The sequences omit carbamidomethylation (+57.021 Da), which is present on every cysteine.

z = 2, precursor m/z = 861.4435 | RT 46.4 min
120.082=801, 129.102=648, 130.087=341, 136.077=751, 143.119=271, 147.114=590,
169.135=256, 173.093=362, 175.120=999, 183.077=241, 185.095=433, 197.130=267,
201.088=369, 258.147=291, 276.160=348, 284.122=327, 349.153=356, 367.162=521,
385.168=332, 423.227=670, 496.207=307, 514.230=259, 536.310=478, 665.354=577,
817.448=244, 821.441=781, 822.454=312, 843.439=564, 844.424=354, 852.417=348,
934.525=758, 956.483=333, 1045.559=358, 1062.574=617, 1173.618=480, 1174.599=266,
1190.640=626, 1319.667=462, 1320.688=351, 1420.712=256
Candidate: EATTEQQLK[Formyl]ELFEK
Match probability: 90%
Modifications: formylation on K9; Elemental formula: C75H120N18O28; Error: +11.9 ppm; Matched intensity: 62%; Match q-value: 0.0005; Protein match: Betaine--homocysteine S-methyltransferase 1 (BHMT, Q93088); Position in protein: 387-400; Taxon: Homo sapiens
Assigned peaks:
mz,ion
147.114,y1
276.160,y2
423.227,y3
536.310,y4
665.354,y5
821.441,y6
934.525,y7
1062.574,y8
1190.640,y9
1319.667,y10
1420.712,y11
201.088,b2
129.102,y1-H2O
130.087,y1-NH3
258.147,y2-H2O
1045.559,y8-NH3
1173.618,y9-NH3
183.077,b2-H2O
284.122,b3-H2O
385.168,b4-H2O
173.093,a2
852.417,prec-H2O^2+
120.082,imm. F

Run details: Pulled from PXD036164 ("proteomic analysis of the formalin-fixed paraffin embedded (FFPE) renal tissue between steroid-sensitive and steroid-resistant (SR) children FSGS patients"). The analysed material came from Homo sapiens. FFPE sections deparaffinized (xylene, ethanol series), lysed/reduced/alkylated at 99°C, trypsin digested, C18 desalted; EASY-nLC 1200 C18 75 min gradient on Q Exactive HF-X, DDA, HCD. Experimental condition: material: kidney biopsy, formalin-fixed paraffin-embedded; clinical group: focal segmental glomerulosclerosis (children). Peptides were produced with trypsin as the protease. The fragments were produced by HCD.